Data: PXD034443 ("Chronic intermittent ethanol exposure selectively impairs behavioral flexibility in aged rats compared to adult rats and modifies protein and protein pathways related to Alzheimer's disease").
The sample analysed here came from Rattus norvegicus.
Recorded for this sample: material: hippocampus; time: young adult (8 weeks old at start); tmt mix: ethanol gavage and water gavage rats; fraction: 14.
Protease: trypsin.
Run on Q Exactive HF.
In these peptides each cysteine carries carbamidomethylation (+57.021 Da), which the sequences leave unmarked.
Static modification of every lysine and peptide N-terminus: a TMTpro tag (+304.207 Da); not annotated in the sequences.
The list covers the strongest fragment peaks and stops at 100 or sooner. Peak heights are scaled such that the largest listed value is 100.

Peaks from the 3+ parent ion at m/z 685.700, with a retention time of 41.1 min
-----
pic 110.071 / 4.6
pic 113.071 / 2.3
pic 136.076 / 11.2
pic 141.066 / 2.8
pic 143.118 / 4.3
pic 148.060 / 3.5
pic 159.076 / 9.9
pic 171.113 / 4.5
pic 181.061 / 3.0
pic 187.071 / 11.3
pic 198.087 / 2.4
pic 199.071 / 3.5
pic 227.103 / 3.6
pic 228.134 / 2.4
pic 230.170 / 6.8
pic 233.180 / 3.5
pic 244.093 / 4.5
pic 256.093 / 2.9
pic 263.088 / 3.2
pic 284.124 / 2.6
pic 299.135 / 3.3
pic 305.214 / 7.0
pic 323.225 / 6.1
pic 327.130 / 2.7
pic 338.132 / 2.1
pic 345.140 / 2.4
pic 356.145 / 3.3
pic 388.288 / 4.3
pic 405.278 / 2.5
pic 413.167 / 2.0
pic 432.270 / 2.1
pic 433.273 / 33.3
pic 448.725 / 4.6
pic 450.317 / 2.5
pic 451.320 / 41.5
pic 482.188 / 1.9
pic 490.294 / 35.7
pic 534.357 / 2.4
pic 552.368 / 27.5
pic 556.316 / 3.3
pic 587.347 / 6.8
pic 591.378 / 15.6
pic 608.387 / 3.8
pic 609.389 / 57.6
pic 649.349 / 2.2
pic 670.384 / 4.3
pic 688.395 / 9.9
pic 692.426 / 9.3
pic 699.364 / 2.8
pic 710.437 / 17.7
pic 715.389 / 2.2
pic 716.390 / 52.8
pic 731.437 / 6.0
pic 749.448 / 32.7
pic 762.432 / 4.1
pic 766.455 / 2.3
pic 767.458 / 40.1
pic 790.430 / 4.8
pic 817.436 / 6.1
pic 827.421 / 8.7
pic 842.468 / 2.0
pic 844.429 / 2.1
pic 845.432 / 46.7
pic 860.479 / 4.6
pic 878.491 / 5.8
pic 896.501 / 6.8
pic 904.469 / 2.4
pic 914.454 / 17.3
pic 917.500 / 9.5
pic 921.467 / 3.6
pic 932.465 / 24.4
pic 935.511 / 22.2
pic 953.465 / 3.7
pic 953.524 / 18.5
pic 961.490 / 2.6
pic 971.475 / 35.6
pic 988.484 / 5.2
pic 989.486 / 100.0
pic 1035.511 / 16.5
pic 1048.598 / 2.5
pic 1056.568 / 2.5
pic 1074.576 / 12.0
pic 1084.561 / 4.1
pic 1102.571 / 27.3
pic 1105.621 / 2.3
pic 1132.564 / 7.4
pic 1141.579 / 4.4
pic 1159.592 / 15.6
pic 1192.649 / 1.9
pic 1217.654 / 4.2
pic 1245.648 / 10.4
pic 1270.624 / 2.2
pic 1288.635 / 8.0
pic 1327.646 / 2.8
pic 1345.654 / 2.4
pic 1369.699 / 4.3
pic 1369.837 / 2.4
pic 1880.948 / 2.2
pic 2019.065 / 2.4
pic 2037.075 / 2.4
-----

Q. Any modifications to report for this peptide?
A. No, none.

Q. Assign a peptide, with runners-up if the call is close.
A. QGPEESGLGEGTGTK
Est. probability: 99%

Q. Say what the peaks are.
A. {"141.066": "int GT-H2O", "143.118": "int GL-CO", "159.076": "int GT", "171.113": "int GL", "187.071": "int GE", "227.103": "int PE", "228.134": "int GLG", "244.093": "int GEG", "284.124": "int GPE", "305.214": "intact tag", "338.132": "int PEE-H2O", "345.140": "int GEGT", "356.145": "int PEE", "405.278": "a1", "413.167": "int GPEE", "433.273": "b1", "451.320": "y1", "490.294": "b2", "534.357": "y2-H2O", "552.368": "y2", "587.347": "b3", "591.378": "y3-H2O", "609.389": "y3", "688.395": "a4", "692.426": "y4-H2O", "699.364": "b4-NH3", "710.437": "y4", "716.390": "b4", "749.448": "y5-H2O", "767.458": "y5", "817.436": "a5", "827.421": "b5-H2O", "845.432": "b5", "878.491": "y6-H2O", "896.501": "y6", "904.469": "a6", "914.454": "b6-H2O", "932.465": "b6", "935.511": "y7-H2O", "953.524": "y7", "961.490": "a7", "971.475": "b7-H2O", "989.486": "b7", "1048.598": "y8-H2O", "1074.576": "a8", "1084.561": "b8-H2O", "1102.571": "b8", "1105.621": "y9-H2O", "1141.579": "b9-H2O", "1159.592": "b9", "1192.649": "y10-H2O", "1270.624": "b10-H2O", "1288.635": "b10", "1327.646": "b11-H2O", "1345.654": "b11"}

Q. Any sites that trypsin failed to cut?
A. None were missed.

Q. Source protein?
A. Unconventional myosin-XVIIIa (Myo18a, D3ZFD0), residues 731 to 745.

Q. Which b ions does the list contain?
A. b1, b2, b3, b4, b5, b6, b7, b8, b9, b10 and b11.

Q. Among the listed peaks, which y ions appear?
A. y1, y2, y3, y4, y5, y6 and y7.